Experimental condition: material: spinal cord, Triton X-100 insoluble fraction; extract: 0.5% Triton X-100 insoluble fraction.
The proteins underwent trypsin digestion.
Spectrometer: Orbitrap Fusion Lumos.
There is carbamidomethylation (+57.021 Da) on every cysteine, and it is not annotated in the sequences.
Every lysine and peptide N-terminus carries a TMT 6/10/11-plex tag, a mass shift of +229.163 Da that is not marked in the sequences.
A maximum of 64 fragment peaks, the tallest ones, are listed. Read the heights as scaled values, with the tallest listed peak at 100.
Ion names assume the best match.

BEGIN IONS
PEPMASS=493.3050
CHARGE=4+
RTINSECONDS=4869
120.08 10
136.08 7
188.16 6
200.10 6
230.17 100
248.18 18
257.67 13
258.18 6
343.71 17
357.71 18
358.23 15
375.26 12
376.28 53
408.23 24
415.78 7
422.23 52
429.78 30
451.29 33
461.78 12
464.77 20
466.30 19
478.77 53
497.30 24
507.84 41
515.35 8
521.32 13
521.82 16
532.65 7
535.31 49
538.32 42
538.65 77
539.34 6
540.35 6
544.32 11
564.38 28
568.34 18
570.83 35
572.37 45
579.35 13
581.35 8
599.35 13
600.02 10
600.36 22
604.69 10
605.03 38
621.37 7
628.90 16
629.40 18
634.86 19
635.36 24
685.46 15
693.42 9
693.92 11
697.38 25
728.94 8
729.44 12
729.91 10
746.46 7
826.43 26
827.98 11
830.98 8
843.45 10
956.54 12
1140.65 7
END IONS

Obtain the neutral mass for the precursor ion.
Using (m/z − 1.00728) × 4, the mass is 1969.191 Da.

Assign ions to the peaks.
internal-AQ (200.10); tag ion (230.17); b2^2+ (257.67); y2-NH3^2+ (258.18); b4^2+ (357.71); b1 (358.23); y1 (376.28); y5^2+ (415.78); b5^2+ (422.23); y6^2+ (451.29); b6^2+ (478.77); b2-NH3 (497.30); y7^2+ (507.84); y2-NH3 (515.35); b7^2+ (535.31); y8^2+ (564.38); b3-NH3 (568.34); b8^2+ (570.83); y3-NH3 (572.37); y9^2+ (628.90); y9^2+ isotope (629.40); b9^2+ (634.86); b9^2+ isotope (635.36); y4-NH3 (685.46); y10^2+ (693.42); y10^2+ isotope (693.92); b4-NH3 (697.38); y11^2+ (728.94); y11^2+ isotope (729.44); b5-NH3 (826.43); b5 (843.45); b6 (956.54); b8 (1140.65)

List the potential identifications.
1) QRAEELLAQLGRK (confidence 0.99)

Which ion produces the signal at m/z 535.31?
m/z 535.31 is due to b7^2+, that is, the first 7 residues (QRAEELL), charge 2+.

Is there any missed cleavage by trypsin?
Missed after R2 and R12; count 2.

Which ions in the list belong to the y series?
y1, y5, y6, y7, y8, y9, y10 and y11.